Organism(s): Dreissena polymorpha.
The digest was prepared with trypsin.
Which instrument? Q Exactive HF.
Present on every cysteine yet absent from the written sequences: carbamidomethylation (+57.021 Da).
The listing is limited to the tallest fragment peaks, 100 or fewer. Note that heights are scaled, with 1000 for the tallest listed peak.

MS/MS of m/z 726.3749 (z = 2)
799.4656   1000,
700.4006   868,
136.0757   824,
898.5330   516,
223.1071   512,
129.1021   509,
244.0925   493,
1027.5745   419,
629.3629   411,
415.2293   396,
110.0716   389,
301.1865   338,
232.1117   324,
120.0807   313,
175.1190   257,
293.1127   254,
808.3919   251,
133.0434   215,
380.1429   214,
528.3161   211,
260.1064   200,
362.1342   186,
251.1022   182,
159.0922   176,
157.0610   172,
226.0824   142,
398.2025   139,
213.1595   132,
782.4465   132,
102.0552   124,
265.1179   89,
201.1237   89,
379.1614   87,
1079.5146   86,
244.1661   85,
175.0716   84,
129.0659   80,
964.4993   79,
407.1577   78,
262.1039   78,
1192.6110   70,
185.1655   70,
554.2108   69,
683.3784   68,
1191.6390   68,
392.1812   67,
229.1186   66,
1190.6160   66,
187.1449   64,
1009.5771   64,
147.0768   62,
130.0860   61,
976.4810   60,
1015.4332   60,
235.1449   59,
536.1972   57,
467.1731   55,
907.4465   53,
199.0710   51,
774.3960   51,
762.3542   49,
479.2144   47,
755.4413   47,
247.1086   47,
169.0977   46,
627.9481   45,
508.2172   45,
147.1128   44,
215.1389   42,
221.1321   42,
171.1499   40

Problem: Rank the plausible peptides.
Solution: SSSYEVVATLNGPK
P(correct): 99%

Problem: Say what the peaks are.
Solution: y(8)+ 799.4656, y(7)+ 700.4006, imm. Y 136.0757, y(9)+ 898.5330, int. SY-CO 223.1071, y(1)-H2O+ 129.1021, b(3)-H2O+ 244.0925, y(10)+ 1027.5745, y(6)+ 629.3629, y(4)+ 415.2293, y(3)+ 301.1865, int. YE 293.1127, int. SYE 380.1429, y(5)+ 528.3161, int. SYE-H2O 362.1342, int. SY 251.1022, b(2)-H2O+ 157.0610, y(4)-NH3+ 398.2025, y(8)-NH3+ 782.4465, imm. E 102.0552, int. YE-CO 265.1179, int. EV-CO 201.1237, y(2)+ 244.1661, b(2)+ 175.0716, b(4)-H2O+ 407.1577, b(3)+ 262.1039, b(5)+ 554.2108, y(7)-NH3+ 683.3784, int. YEV 392.1812, int. EV 229.1186, int. TL-CO 187.1449, y(10)-H2O+ 1009.5771, a(2)+ 147.0768, y(1)-NH3+ 130.0860, b(5)-H2O+ 536.1972, int. SYEV 479.2144, y(1)+ 147.1128, int. TL 215.1389

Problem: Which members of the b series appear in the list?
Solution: b2, b3 and b5.

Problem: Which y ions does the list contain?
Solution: y1, y2, y3, y4, y5, y6, y7, y8, y9 and y10.